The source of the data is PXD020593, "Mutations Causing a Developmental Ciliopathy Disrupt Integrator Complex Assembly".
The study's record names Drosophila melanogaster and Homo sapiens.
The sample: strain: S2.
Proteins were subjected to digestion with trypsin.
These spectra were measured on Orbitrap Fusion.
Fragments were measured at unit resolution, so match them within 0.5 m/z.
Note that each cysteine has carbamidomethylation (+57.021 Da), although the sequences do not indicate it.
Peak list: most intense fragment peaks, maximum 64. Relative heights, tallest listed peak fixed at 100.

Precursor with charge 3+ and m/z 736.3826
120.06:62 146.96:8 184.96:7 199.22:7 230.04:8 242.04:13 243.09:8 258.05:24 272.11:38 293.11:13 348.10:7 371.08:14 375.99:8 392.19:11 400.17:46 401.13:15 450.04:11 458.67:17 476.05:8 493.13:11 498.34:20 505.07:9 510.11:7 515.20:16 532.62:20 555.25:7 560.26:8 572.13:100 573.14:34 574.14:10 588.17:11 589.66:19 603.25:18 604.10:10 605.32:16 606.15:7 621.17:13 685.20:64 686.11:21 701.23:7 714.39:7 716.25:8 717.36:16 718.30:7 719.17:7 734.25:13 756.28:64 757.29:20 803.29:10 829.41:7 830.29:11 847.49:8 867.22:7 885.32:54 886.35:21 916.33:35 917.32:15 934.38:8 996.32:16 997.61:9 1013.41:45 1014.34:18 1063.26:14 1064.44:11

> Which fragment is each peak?
272.11 = y2; 400.17 = y3; 515.20 = y4; 258.05 = y4^2; 572.13 = y5; 685.20 = y6; 756.28 = y7; 885.32 = y8; 1013.41 = y9; 230.04 = b2; 621.17 = b5; 734.25 = b6; 934.38 = b8; 498.34 = y9-H2O^2; 375.99 = b3-NH3; 505.07 = b4-NH3; 603.25 = b5-H2O; 716.25 = b6-H2O; 829.41 = b7-H2O; 830.29 = b7-NH3; 916.33 = b8-H2O; 717.36 = b12-H2O^2 or b6-NH3; 120.06 = imm F; 401.13 = y3 M+1; 573.14 = y5 M+1; 604.10 = b5-H2O M+1; 686.11 = y6 M+1; 757.29 = y7 M+1; 886.35 = y8 M+1; 1014.34 = y9 M+1

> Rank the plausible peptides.
QTYEVLLSFIQEALGDQPR [confident, 99%]

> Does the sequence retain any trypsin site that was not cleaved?
None were missed.

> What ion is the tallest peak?
Ion: y5. m/z: 572.13. Corresponds to the last 5 residues (GDQPR), charge 1+.

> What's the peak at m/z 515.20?
The signal at m/z 515.20 corresponds to y4, namely the last 4 residues (DQPR), charge 1+.

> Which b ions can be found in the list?
b2, b5, b6 and b8.